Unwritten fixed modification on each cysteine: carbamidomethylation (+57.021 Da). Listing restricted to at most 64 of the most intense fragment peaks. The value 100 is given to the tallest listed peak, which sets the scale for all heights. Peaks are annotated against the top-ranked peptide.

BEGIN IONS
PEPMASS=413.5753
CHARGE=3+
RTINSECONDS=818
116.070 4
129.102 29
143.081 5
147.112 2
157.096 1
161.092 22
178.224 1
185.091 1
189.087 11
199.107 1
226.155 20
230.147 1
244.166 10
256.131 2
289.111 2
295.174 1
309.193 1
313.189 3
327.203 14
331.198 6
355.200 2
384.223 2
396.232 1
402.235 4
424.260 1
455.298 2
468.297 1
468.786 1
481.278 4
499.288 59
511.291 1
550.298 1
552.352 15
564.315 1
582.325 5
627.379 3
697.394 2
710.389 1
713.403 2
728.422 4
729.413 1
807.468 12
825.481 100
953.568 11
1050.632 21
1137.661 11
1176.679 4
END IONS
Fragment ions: y1 +K (147.11) | y2 +P (244.17) | y3 +S (331.20) | y4 +A (402.24) | y5 +P (499.29) | y6 +K (627.38) | y7 +T (728.42) | y8 +P (825.48) | y9 +K (953.57) | y10 +P (1050.63) | y11 +S (1137.66) | b2 +TS (189.09) | b5 +PKP (511.29) | y1-H2O (129.10) | y2-H2O (226.16) | y3-H2O (313.19) | y3-H2O²⁺ (157.10) | y4-H2O (384.22) | y5-H2O (481.28) | y8-H2O (807.47) | y9-NH3²⁺ (468.79) | b4-NH3²⁺ (199.11) | a2 (161.09) | SP internal (185.09) | TK internal (230.15) | PAS internal (256.13) | KPT-H2O internal (309.19) | KPT internal (327.20) | KPTK internal (455.30) | PKPTK internal (552.35) | PTKPAS internal (582.33)
Possible identities:
- TSPKPTKPASPK: 0.99
PTMs: none
Formula: C55H95N15O17
Mass error: +0.8 ppm
Explained intensity: 92%
Bond coverage: 11 of 11
Taxon: Drosophila melanogaster

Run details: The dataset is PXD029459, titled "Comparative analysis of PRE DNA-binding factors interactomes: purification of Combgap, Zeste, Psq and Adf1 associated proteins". Species: Drosophila melanogaster. Recorded for this sample: strain: S2 cells; material: nuclear extract; extract: immunoprecipitation eluate. The proteins underwent trypsin digestion. The experiment used Orbitrap Fusion Lumos as its mass spectrometer.